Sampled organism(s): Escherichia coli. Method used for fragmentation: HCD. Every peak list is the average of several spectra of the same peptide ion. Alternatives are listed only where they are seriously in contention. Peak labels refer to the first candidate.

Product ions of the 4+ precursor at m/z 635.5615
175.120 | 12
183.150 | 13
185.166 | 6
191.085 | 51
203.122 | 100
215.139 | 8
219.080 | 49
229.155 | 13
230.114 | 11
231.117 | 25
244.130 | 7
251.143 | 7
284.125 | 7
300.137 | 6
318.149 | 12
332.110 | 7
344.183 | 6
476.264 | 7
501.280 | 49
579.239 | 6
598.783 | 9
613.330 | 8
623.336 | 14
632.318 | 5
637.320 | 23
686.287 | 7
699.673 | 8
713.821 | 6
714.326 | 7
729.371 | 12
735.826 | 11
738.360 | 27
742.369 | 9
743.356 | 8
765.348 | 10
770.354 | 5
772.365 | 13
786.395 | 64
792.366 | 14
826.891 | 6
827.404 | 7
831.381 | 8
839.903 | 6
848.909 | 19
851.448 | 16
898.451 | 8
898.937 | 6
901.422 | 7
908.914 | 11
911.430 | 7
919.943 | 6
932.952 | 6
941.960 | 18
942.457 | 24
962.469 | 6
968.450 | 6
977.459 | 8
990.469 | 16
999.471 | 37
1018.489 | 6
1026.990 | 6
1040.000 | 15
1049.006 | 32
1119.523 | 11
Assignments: [(175.12, "y1"), (501.28, "y4"), (251.14, "y4++"), (632.32, "y5"), (729.37, "y6"), (786.40, "y7"), (901.42, "y8"), (1119.52, "y10")]
Likeliest peptide: VM(ox)SM(ox)VDSVLLVVDAFDGPMPQTR
Estimated probability: 90%
Matched intensity: 17% | Cleavages seen: 7 of 22 | Protein: Large ribosomal subunit assembly factor BipA (bipA, P0DTT0) | Species: Escherichia coli | Order taken from the database: V1-D13, A14-F15, P20-T22